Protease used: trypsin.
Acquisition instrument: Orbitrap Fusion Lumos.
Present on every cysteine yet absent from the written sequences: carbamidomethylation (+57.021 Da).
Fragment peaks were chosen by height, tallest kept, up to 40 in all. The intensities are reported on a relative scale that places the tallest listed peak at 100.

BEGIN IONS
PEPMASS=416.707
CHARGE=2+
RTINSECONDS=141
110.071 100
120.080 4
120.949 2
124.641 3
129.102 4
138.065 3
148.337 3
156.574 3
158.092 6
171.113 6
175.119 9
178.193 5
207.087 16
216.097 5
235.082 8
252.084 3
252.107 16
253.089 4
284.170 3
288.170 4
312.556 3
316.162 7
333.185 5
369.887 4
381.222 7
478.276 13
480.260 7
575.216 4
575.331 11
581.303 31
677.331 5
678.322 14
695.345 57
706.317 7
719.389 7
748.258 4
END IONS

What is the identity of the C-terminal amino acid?
R = arginine.

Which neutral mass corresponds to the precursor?
By the relation M = (m/z − 1.00728) × 2, M is 831.399 Da.

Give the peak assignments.
| m/z | ion |
|---|---|
| 175.119 | y1 |
| 333.185 | y3 |
| 480.260 | y4 |
| 581.303 | y5 |
| 695.345 | y6 |
| 252.107 | b2 |
| 158.092 | y1-NH3 |
| 316.162 | y3-NH3 |
| 677.331 | y6-H2O |
| 678.322 | y6-NH3 |
| 235.082 | b2-NH3 |
| 216.097 | int(NT) |
| 110.071 | imm. H |
| 120.080 | imm. F |

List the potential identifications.
- HNTFTGR 99%

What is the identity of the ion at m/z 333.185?
m/z 333.185: y3, the last 3 residues (TGR), charge 1+.

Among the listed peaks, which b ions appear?
b2.